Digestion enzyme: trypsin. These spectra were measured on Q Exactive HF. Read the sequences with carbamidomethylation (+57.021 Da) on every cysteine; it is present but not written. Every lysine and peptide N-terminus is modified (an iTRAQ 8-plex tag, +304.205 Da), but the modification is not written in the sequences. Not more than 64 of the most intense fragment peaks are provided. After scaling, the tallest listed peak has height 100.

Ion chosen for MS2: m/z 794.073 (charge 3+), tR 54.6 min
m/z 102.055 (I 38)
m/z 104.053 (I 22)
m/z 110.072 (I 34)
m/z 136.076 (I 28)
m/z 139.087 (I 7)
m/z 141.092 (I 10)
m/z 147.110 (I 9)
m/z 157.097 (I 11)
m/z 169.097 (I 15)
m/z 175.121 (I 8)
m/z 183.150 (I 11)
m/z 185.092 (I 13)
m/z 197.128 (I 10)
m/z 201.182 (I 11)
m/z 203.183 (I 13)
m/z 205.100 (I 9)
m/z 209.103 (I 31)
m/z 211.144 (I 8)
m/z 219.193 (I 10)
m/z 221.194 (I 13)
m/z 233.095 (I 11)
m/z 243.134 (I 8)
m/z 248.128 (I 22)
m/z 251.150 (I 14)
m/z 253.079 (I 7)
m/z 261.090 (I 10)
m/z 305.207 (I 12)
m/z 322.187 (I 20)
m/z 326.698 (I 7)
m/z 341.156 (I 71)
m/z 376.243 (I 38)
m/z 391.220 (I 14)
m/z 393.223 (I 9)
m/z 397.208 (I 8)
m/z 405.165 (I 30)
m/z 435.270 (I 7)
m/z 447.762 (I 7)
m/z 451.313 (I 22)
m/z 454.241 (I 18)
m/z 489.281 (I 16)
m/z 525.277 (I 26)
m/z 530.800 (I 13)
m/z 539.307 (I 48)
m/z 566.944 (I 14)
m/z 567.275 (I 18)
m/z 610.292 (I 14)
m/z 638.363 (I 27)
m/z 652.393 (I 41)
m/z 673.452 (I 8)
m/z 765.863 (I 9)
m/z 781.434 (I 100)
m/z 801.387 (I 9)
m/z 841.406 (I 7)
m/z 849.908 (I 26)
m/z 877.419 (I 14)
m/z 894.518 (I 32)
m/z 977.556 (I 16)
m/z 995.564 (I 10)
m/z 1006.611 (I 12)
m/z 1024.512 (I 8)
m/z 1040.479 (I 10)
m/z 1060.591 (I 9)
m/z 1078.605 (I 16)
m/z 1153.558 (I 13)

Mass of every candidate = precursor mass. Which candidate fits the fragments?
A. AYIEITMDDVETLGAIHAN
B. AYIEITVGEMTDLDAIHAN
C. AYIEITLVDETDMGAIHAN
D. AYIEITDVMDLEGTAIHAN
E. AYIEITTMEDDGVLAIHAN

AYIEITTMEDDGVLAIHAN, choice E.

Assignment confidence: 99%
Matched peaks:
m/z 341.16: y3
m/z 454.24: y4
m/z 525.28: y5
m/z 638.36: y6
m/z 1024.51: y10
m/z 1153.56: y11
m/z 376.24: b1
m/z 539.31: b2
m/z 652.39: b3
m/z 781.43: b4
m/z 894.52: b5
m/z 995.56: b6
m/z 977.56: b6-18
m/z 1078.61: b7-18
m/z 157.10: int. GV
m/z 205.10: int. TM-28
m/z 209.10: int. HA
m/z 233.10: int. TM
m/z 243.13: int. IE
m/z 251.15: int. IH
m/z 261.09: int. ME
m/z 322.19: int. AIH
m/z 393.22: int. AIHA
m/z 435.27: int. LAIH
m/z 102.06: Imm-E
m/z 104.05: Imm-M
m/z 110.07: Imm-H
m/z 136.08: Imm-Y